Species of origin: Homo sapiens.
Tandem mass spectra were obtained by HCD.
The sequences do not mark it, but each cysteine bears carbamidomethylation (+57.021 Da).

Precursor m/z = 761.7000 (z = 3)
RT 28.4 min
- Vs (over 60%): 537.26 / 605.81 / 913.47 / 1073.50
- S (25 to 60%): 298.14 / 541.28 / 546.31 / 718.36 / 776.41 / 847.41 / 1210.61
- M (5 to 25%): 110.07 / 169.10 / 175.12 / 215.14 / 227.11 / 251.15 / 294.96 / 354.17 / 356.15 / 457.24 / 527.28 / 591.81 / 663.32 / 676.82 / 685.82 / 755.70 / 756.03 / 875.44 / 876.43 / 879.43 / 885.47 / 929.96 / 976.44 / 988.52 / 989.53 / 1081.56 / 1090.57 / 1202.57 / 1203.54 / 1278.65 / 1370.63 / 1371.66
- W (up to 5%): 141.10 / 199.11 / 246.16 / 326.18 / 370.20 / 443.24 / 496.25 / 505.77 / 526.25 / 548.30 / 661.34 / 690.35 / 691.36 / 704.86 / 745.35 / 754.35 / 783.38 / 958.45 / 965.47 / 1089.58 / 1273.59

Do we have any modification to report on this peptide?
Yes. What should be reported: cyclisation to pyroglutamate on the N-terminus.

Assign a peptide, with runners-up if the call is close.
[Gln->pyro-Glu]-QELATHLHPAEPEEGDSNVAR (near certain)

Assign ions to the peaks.
110.07 immonium H | 141.10 internal PA-CO | 169.10 internal PA | 175.12 y1 | 199.11 internal EP-CO | 227.11 internal EP | 246.16 y2 | 251.15 internal HL | 298.14 internal PAE | 326.18 a3 | 354.17 b3 | 356.15 internal EPE | 457.24 b8++ | 505.77 b9++ | 526.25 b5 | 537.26 y10++ | 541.28 b10++ | 546.31 y5 | 605.81 b11++ | 661.34 y6 | 663.32 b6 | 676.82 y13-H2O++ | 685.82 y13++ | 718.36 y7 | 745.35 y14-H2O++ | 754.35 y14++ | 755.70 precursor-H2O+++ | 756.03 precursor-NH3+++ | 776.41 b7 | 783.38 b14++ | 847.41 y8 | 879.43 y16++ | 885.47 a8 | 913.47 b8 | 929.96 y17++ | 965.47 y18++ | 976.44 y9 | 1073.50 y10 | 1081.56 b10 | 1210.61 b11 | 1273.59 y12 | 1370.63 y13

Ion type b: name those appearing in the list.
b3, b5, b6, b7, b8, b9, b10, b11 and b14.

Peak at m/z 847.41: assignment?
m/z 847.41 is labelled y8, which refers to the last 8 residues (EGDSNVAR), charge 1+.

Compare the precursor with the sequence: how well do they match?
We calculate m/z 761.6927, so the error is +9.5 ppm.